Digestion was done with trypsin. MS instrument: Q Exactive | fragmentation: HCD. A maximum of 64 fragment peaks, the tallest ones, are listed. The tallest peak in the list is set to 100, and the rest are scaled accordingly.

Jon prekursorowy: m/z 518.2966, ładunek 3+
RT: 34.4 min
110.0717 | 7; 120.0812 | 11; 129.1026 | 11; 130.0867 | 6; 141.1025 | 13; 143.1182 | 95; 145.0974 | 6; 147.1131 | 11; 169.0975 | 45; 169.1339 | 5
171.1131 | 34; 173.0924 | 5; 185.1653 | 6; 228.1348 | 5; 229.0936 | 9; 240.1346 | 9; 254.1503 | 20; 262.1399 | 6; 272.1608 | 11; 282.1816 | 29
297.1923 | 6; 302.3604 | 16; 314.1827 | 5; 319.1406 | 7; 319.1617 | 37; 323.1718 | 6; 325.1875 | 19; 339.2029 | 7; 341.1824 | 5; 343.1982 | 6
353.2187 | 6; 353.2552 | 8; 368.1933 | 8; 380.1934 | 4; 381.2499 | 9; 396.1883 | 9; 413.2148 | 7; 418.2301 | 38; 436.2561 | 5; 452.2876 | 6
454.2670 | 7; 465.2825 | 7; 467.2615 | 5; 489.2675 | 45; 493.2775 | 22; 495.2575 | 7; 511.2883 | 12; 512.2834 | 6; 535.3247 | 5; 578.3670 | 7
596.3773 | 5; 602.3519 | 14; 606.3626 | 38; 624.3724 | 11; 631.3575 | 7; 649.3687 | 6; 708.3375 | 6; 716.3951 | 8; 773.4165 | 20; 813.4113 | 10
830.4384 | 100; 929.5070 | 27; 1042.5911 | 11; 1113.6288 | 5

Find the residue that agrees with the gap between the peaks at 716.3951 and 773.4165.
The interval measures 57.0214 and matches glycine (G), residue mass 57.0215.

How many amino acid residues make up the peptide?
Length: 17 residues.

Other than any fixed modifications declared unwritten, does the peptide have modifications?
No.

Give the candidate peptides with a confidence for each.
GLTAPALVGGNLAVGDK
Conf.: 0.99
Could also be: none in contention

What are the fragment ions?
{"147.1131": "y1", "262.1399": "y2", "319.1617": "y3", "418.2301": "y4", "489.2675": "y5", "602.3519": "y6", "716.3951": "y7", "773.4165": "y8", "830.4384": "y9", "929.5070": "y10", "1042.5911": "y11", "1113.6288": "y12", "171.1131": "b2", "272.1608": "b3", "343.1982": "b4", "511.2883": "b6", "624.3724": "b7", "129.1026": "y1-H2O", "130.0867": "y1-NH3", "813.4113": "y9-NH3", "254.1503": "b3-H2O", "325.1875": "b4-H2O", "493.2775": "b6-H2O", "606.3626": "b7-H2O", "143.1182": "a2", "596.3773": "a7", "141.1025": "internal AP-CO", "145.0974": "internal TA-CO", "169.0975": "internal AP", "173.0924": "internal TA", "228.1348": "internal NL", "229.0936": "internal GGN", "240.1346": "internal APA", "282.1816": "internal PAL", "341.1824": "internal TAPA", "353.2187": "internal APAL", "381.2499": "internal PALV"}